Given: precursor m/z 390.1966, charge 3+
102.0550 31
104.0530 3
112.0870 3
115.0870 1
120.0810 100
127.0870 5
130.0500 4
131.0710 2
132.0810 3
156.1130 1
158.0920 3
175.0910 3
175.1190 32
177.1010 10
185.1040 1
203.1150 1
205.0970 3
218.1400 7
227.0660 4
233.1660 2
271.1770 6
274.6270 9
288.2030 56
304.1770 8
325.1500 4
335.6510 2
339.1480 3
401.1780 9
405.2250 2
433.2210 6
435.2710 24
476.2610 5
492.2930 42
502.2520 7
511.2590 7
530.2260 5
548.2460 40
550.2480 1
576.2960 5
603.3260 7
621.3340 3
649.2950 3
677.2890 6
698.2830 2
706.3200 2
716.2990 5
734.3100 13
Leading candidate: FREDEGFLR (prob. 0.99)
PTMs: none | Monoisotopic mass: 1167.5673 Da | Precursor error: +0.6 ppm | Explained intensity: 89% | Organism: Mus musculus | Order not fixed by the main ion series: none
Interpreted peaks:
* 102.0550 = immonium E
* 112.0870 = immonium R-NH3
* 120.0810 = immonium F
* 158.0920 = y1-NH3
* 175.1190 = y1
* 177.1010 = internal GF-CO
* 205.0970 = internal GF
* 218.1400 = y3²⁺
* 271.1770 = y2-NH3
* 274.6270 = b4²⁺
* 288.2030 = y2
* 304.1770 = b2
* 339.1480 = b5²⁺
* 401.1780 = internal RED
* 405.2250 = a3
* 433.2210 = b3
* 435.2710 = y3
* 492.2930 = y4
* 502.2520 = y8-H2O²⁺
* 511.2590 = y8²⁺
* 548.2460 = b4
* 603.3260 = y5-H2O
* 621.3340 = y5
* 649.2950 = a5
* 677.2890 = b5
* 706.3200 = a6
* 716.2990 = b6-H2O
* 734.3100 = b6

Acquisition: The sample derives from Mus musculus. Recorded for this sample: material: brain. Enzyme used for proteolysis: trypsin. Which instrument? Q Exactive.